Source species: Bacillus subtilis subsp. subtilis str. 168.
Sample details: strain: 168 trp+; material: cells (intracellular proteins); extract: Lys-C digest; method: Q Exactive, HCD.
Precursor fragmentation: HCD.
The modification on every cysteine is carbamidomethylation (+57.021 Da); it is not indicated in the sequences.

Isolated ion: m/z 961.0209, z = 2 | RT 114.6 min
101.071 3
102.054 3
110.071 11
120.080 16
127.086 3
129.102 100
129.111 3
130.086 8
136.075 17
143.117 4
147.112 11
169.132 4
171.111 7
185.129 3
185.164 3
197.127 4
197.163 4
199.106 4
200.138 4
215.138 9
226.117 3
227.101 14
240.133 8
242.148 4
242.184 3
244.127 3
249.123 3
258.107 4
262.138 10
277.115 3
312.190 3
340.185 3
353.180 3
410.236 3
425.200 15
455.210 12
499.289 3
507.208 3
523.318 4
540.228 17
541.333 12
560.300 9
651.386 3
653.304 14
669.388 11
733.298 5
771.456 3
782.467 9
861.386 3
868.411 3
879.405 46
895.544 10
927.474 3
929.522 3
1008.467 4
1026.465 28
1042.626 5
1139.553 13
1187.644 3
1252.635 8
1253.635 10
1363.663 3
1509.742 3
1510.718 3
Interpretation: LGIKEQLIFPEIDYDK
Confidence in the match: 0.99
Elemental formula: C90H141N19O27; Monoisotopic mass: 1920.0244 Da; Precursor error: +1.5 ppm; Bond coverage: 12 of 15; Protein match: Large ribosomal subunit protein uL5 (rplE, P12877); Neutral mass: 1920.027 Da; Order taken from the database: L1-G2, I3-K4, P10-E11
Explained peaks:
101.071 3 immonium Q
102.054 3 immonium E
110.071 11 none
120.080 16 immonium F
127.086 3 none
129.102 100 y1-H2O+
129.111 3 none
130.086 8 y1-NH3+
136.075 17 immonium Y
143.117 4 a2+
147.112 11 y1+
169.132 4 none
171.111 7 b2+
185.129 3 none
185.164 3 none
197.127 4 none
197.163 4 none
199.106 4 internal PE-CO
200.138 4 none
215.138 9 none
226.117 3 none
227.101 14 internal PE
240.133 8 none
242.148 4 internal QL
242.184 3 internal IK
244.127 3 y2-H2O+
249.123 3 none
258.107 4 internal EQ
262.138 10 y2+
277.115 3 none
312.190 3 none
340.185 3 internal PEI
353.180 3 none
410.236 3 none
425.200 15 y3+
455.210 12 internal PEID
499.289 3 none
507.208 3 internal IDYD
523.318 4 b5-H2O+
540.228 17 y4+
541.333 12 b5+
560.300 9 none
651.386 3 b6-H2O+
653.304 14 y5+
669.388 11 b6+
733.298 5 internal PEIDYD
771.456 3 none
782.467 9 b7+
861.386 3 y7-H2O+
868.411 3 none
879.405 46 y7+
895.544 10 b8+
927.474 3 none
929.522 3 none
1008.467 4 y8-H2O+
1026.465 28 y8+
1042.626 5 b9+
1139.553 13 y9+
1187.644 3 none
1252.635 8 y10+
1253.635 10 y10+ isotope
1363.663 3 y11-NH3+
1509.742 3 y12+
1510.718 3 none